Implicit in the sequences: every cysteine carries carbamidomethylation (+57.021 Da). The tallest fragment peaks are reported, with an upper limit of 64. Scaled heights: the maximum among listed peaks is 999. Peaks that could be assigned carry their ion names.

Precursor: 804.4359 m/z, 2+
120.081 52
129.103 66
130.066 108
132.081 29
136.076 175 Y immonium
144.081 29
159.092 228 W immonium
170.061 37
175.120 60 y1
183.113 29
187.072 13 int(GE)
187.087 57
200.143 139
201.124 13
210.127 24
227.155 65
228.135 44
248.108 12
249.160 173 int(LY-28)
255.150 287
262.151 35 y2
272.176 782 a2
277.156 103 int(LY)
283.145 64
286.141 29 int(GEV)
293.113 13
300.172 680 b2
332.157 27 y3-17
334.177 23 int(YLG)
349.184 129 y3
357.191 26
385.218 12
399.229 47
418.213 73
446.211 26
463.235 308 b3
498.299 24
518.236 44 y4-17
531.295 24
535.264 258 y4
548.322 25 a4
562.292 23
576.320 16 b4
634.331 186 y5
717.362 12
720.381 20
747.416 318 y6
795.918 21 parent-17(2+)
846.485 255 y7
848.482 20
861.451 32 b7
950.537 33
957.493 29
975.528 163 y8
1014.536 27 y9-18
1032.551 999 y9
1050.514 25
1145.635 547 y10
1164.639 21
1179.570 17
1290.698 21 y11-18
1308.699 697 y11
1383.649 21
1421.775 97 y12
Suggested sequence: WLYLGEVLVWSSR
ID confidence: almost certain, 99%
Other candidates: none found
Molecular formula: C78H114N18O19
Theoretical neutral mass: 1606.8508 Da
Mass error: +4.0 ppm
Measured neutral mass: 1606.857 Da
Order not shown by the fragments: none

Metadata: The sample originates from Homo sapiens. Dissociation method: HCD.